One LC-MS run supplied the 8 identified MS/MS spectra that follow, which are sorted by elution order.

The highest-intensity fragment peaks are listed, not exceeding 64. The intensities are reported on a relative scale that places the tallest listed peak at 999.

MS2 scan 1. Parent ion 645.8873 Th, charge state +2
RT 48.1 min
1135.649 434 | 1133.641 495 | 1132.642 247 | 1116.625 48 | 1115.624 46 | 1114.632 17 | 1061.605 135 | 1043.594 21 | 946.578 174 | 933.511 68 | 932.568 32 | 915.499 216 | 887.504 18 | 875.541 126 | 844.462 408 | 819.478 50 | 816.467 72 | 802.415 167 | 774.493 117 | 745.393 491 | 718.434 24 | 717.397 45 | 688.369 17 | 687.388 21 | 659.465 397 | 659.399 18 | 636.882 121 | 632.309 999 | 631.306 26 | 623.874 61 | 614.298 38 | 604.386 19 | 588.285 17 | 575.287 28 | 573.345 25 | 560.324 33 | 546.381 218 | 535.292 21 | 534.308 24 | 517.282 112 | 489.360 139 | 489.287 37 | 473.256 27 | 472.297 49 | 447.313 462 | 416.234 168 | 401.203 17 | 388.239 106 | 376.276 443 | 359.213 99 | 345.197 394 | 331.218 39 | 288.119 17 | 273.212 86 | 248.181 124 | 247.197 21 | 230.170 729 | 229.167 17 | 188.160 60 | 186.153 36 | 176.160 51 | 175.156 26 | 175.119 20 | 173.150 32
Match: [+229.1629]-DATDLVAK[+229.1629] [confident]
Peak labels: 376.276 [y1]; 447.313 [y2]; 546.381 [y3]; 659.465 [y4]; 774.493 [y5]; 875.541 [y6]; 946.578 [y7]; 345.197 [b1]; 416.234 [b2]; 517.282 [b3]; 632.309 [b4]; 745.393 [b5]; 844.462 [b6]; 915.499 [b7]; 614.298 [b4-H2O]; 388.239 [a2]; 489.287 [a3]; 717.397 [a5]; 816.467 [a6]; 887.504 [a7]; 636.882 [precursor-H2O 2+]; 288.119 [int(ATD)]; 401.203 [int(ATDL)]; 230.170 [intact tag]

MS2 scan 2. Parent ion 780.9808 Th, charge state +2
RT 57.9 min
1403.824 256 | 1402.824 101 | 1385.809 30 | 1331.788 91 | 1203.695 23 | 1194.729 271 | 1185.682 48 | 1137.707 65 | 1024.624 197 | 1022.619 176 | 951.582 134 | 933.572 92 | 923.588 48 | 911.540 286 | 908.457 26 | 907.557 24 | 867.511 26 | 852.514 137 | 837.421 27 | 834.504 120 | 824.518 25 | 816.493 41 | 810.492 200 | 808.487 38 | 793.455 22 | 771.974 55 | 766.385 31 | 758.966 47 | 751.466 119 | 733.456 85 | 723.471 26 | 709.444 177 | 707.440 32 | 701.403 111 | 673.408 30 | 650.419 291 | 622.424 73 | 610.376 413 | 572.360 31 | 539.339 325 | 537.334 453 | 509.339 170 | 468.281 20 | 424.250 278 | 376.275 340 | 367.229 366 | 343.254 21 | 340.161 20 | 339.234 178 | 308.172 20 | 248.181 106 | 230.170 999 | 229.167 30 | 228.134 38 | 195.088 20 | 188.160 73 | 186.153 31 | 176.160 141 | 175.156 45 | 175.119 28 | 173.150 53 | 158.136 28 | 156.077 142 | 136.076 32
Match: [+229.1629]-HGLLTTVAYK[+229.1629] [confident]
Peak labels: 376.275 [y1]; 539.339 [y2]; 610.376 [y3]; 709.444 [y4]; 810.492 [y5]; 911.540 [y6]; 1024.624 [y7]; 1137.707 [y8]; 1194.729 [y9]; 367.229 [b1]; 424.250 [b2]; 537.334 [b3]; 650.419 [b4]; 751.466 [b5]; 852.514 [b6]; 951.582 [b7]; 1022.619 [b8]; 1185.682 [b9]; 733.456 [b5-H2O]; 834.504 [b6-H2O]; 933.572 [b7-H2O]; 339.234 [a1]; 509.339 [a3]; 622.424 [a4]; 723.471 [a5]; 824.518 [a6]; 923.588 [a7]; 771.974 [precursor-H2O 2+]; 136.076 [immonium Y]; 230.170 [intact tag]
Another precursor seems to contribute: [+229.1629]-ITQEPQNYEVAAGQSATFR, 3+, precursor 780.40. Ions: 175.119 [y1]; 572.360 [b3]; 701.403 [b4]; 766.385 [y7]; 837.421 [y8]; 908.457 [y9]

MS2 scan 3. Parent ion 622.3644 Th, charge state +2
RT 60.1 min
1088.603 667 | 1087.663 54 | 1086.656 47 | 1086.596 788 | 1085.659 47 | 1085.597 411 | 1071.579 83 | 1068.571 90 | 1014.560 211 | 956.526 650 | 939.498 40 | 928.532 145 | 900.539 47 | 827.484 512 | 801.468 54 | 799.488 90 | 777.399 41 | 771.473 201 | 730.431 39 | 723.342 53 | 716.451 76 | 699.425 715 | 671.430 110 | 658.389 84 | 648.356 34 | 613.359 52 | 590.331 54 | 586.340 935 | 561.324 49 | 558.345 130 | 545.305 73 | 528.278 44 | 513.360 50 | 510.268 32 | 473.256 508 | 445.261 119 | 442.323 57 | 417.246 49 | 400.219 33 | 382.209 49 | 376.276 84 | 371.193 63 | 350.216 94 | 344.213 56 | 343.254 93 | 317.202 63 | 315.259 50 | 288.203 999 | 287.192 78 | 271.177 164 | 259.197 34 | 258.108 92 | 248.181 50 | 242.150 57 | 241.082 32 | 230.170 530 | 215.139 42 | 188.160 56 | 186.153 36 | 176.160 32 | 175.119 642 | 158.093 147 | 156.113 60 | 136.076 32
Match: [+229.1629]-GGELLQEIR [confident]
Peak labels: 175.119 [y1]; 288.203 [y2]; 417.246 [y3]; 545.305 [y4]; 658.389 [y5]; 771.473 [y6]; 287.192 [b1]; 344.213 [b2]; 473.256 [b3]; 586.340 [b4]; 699.425 [b5]; 827.484 [b6]; 956.526 [b7]; 158.093 [y1-NH3]; 271.177 [y2-NH3]; 400.219 [y3-NH3]; 528.278 [y4-NH3]; 939.498 [b7-NH3]; 259.197 [a1]; 445.261 [a3]; 558.345 [a4]; 671.430 [a5]; 799.488 [a6]; 928.532 [a7]; 613.359 [precursor-H2O 2+]; 242.150 [int(LQ)]; 258.108 [int(QE)]; 371.193 [int(LQE)]; 230.170 [intact tag]

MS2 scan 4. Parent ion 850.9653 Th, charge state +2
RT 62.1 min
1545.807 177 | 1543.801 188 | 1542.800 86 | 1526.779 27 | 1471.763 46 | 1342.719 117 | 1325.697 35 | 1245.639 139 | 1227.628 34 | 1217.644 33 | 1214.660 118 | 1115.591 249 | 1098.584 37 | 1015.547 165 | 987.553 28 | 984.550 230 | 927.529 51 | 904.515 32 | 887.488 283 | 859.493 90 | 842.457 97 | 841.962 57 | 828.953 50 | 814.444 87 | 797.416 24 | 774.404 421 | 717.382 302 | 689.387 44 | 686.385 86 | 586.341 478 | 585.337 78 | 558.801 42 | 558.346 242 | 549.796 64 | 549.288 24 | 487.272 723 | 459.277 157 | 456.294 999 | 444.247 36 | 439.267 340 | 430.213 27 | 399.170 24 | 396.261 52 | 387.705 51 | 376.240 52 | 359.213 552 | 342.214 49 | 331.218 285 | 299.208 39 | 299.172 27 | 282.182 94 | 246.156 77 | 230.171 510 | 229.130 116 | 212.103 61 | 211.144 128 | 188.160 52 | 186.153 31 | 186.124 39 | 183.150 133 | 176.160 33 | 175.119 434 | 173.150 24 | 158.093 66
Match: [+229.1629]-EQVMGLQTEPLAR [confident]
Peak labels: 175.119 [y1]; 246.156 [y2]; 456.294 [y4]; 585.337 [y5]; 686.385 [y6]; 814.444 [y7]; 927.529 [y8]; 984.550 [y9]; 1115.591 [y10]; 1214.660 [y11]; 1342.719 [y12]; 359.213 [b1]; 487.272 [b2]; 586.341 [b3]; 717.382 [b4]; 774.404 [b5]; 887.488 [b6]; 1015.547 [b7]; 1245.639 [b9]; 158.093 [y1-NH3]; 229.130 [y2-NH3]; 342.214 [y3-NH3]; 439.267 [y4-NH3]; 797.416 [y7-NH3]; 549.288 [y10-H2O 2+]; 1325.697 [y12-NH3]; 1098.584 [b8-H2O]; 1227.628 [b9-H2O]; 331.218 [a1]; 459.277 [a2]; 558.346 [a3]; 689.387 [a4]; 859.493 [a6]; 987.553 [a7]; 1217.644 [a9]; 841.962 [precursor-H2O 2+]; 842.457 [precursor-NH3 2+]; 183.150 [int(PL-CO)]; 211.144 [int(PL)]; 282.182 [int(PLA)]; 299.172 [int(GLQ)]; 430.213 [int(MGLQ)]; 230.171 [intact tag]

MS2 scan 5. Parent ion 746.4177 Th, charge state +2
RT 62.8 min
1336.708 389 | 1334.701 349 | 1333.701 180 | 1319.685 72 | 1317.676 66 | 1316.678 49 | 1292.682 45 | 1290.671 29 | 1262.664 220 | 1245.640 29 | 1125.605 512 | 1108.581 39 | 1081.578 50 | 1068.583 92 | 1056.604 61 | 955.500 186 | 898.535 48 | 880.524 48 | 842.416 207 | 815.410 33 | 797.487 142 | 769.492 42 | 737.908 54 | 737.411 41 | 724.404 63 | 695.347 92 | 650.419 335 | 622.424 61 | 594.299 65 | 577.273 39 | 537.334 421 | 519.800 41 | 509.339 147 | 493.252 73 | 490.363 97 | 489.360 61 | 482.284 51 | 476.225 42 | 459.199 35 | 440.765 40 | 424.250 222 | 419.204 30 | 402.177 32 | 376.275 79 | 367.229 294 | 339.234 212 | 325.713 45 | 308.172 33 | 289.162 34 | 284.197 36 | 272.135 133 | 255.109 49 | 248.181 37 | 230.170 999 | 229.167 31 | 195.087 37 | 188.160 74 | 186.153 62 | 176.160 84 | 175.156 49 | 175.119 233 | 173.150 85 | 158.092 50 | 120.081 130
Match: [+229.1629]-HGLIFTTGFNR [confident]
Peak labels: 175.119 [y1]; 289.162 [y2]; 493.252 [y4]; 594.299 [y5]; 695.347 [y6]; 842.416 [y7]; 955.500 [y8]; 1068.583 [y9]; 1125.605 [y10]; 367.229 [b1]; 424.250 [b2]; 537.334 [b3]; 650.419 [b4]; 797.487 [b5]; 898.535 [b6]; 1056.604 [b8]; 158.092 [y1-NH3]; 272.135 [y2-NH3]; 419.204 [y3-NH3]; 476.225 [y4-NH3]; 577.273 [y5-NH3]; 1108.581 [y10-NH3]; 880.524 [b6-H2O]; 440.765 [b6-H2O 2+]; 519.800 [b8-H2O 2+]; 339.234 [a1]; 509.339 [a3]; 622.424 [a4]; 769.492 [a5]; 737.411 [precursor-H2O 2+]; 737.908 [precursor-NH3 2+]; 284.197 [int(GLI)]; 120.081 [immonium F]; 230.170 [intact tag]

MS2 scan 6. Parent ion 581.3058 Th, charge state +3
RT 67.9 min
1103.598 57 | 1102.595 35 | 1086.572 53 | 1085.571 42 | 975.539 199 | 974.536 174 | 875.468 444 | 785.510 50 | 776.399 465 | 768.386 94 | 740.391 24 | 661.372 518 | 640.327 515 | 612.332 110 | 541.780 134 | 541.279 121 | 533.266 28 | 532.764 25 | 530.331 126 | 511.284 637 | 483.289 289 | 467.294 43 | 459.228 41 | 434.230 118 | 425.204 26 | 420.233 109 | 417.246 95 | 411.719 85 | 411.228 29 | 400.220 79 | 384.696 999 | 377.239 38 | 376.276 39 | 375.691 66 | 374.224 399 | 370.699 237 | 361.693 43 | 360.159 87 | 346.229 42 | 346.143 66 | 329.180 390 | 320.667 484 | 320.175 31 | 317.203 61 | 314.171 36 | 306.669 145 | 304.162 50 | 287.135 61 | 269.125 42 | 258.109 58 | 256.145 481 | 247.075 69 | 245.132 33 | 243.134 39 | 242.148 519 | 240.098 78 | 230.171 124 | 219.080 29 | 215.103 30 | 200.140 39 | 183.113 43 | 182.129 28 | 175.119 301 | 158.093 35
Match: [+229.1629]-SGHEQVVDMLLER [confident]
Peak labels: 175.119 [y1]; 304.162 [y2]; 417.246 [y3]; 530.331 [y4]; 661.372 [y5]; 776.399 [y6]; 875.468 [y7]; 974.536 [y8]; 1102.595 [y9]; 317.203 [b1]; 374.224 [b2]; 511.284 [b3]; 256.145 [b3 2+]; 640.327 [b4]; 320.667 [b4 2+]; 768.386 [b5]; 384.696 [b5 2+]; 434.230 [b6 2+]; 541.279 [b8 2+]; 158.093 [y1-NH3]; 287.135 [y2-NH3]; 400.220 [y3-NH3]; 1085.571 [y9-NH3]; 375.691 [b5-H2O 2+]; 532.764 [b8-NH3 2+]; 346.229 [a2]; 483.289 [a3]; 612.332 [a4]; 740.391 [a5]; 215.103 [int(VD)]; 219.080 [int(DM-CO)]; 240.098 [int(EQ-H2O)]; 243.134 [int(LE)]; 245.132 [int(ML)]; 247.075 [int(DM)]; 258.109 [int(EQ)]; 314.171 [int(VVD)]; 346.143 [int(VDM)]; 360.159 [int(DML)]; 459.228 [int(VDML)]; 230.171 [intact tag]; 533.266 [b8-NH3 2+ isotope]; 541.780 [b8 2+ isotope]; 975.539 [y8 isotope]; 1086.572 [y9-NH3 isotope]

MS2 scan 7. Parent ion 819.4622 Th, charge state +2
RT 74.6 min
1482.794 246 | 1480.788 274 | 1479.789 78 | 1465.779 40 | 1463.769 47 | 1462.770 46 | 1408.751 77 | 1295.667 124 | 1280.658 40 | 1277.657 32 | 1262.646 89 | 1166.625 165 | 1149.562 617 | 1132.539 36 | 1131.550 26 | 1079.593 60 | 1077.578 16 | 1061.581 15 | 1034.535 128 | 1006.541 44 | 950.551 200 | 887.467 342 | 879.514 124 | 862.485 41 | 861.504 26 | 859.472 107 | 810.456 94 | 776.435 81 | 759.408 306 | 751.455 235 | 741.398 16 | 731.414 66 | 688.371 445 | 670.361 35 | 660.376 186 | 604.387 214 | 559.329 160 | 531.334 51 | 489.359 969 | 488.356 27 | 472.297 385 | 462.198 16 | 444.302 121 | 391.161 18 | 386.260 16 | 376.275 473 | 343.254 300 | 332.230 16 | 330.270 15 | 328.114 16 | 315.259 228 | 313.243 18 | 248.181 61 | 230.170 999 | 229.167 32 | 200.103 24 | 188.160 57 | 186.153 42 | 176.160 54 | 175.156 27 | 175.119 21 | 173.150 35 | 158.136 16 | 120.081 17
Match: [+229.1629]-LESEAQFDLK[+229.1629] [confident]
Peak labels: 376.275 [y1]; 489.359 [y2]; 604.387 [y3]; 751.455 [y4]; 879.514 [y5]; 950.551 [y6]; 1079.593 [y7]; 1166.625 [y8]; 1295.667 [y9]; 343.254 [b1]; 472.297 [b2]; 559.329 [b3]; 688.371 [b4]; 759.408 [b5]; 887.467 [b6]; 1034.535 [b7]; 1149.562 [b8]; 1262.646 [b9]; 861.504 [y5-H2O]; 862.485 [y5-NH3]; 1061.581 [y7-H2O]; 1277.657 [y9-H2O]; 670.361 [b4-H2O]; 741.398 [b5-H2O]; 1131.550 [b8-H2O]; 1132.539 [b8-NH3]; 315.259 [a1]; 444.302 [a2]; 531.334 [a3]; 660.376 [a4]; 731.414 [a5]; 859.472 [a6]; 1006.541 [a7]; 810.456 [precursor-H2O 2+]; 200.103 [int(AQ)]; 391.161 [int(QFD)]; 462.198 [int(AQFD)]; 120.081 [immonium F]; 230.170 [intact tag]

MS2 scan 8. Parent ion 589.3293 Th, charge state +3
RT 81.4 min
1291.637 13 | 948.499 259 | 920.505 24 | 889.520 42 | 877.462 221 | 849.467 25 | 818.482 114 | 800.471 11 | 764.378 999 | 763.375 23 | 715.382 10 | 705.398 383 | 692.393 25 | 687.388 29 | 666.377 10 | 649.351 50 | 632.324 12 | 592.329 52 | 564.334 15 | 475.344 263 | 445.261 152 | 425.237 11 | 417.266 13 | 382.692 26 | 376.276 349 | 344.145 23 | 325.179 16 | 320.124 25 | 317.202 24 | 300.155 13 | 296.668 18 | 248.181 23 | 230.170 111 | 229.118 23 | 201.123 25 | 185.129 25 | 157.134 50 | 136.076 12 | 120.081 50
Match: [+229.1629]-SQFGDIAIDDVK[+229.1629] [confident]
Peak labels: 376.276 [y1]; 475.344 [y2]; 705.398 [y4]; 818.482 [y5]; 889.520 [y6]; 317.202 [b1]; 445.261 [b2]; 592.329 [b3]; 649.351 [b4]; 764.378 [b5]; 877.462 [b6]; 948.499 [b7]; 1291.637 [b10]; 687.388 [y4-H2O]; 800.471 [y5-H2O]; 632.324 [b4-NH3]; 417.266 [a2]; 564.334 [a3]; 849.467 [a6]; 920.505 [a7]; 157.134 [int(IA-CO)]; 185.129 [int(IA)]; 201.123 [int(DI-CO)]; 229.118 [int(DI)]; 300.155 [int(DIA)]; 320.124 [int(FGD)]; 344.145 [int(IDD)]; 120.081 [immonium F]; 230.170 [intact tag]

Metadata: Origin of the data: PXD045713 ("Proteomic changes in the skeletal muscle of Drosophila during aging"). Organism of origin: Drosophila melanogaster. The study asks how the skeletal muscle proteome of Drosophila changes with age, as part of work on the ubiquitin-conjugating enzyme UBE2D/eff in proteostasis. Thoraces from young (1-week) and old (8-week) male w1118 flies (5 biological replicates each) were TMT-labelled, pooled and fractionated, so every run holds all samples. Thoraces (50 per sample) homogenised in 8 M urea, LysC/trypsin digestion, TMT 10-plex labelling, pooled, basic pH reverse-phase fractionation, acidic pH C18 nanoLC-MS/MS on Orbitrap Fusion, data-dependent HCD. The sample: run type: fraction series; strain: w1118; material: thorax (skeletal muscle), male; mixed conditions: age 1 week and 8 weeks; fraction: 12. Digestion of the proteins employed trypsin. Precursors were fragmented using HCD; instrument: Orbitrap Fusion.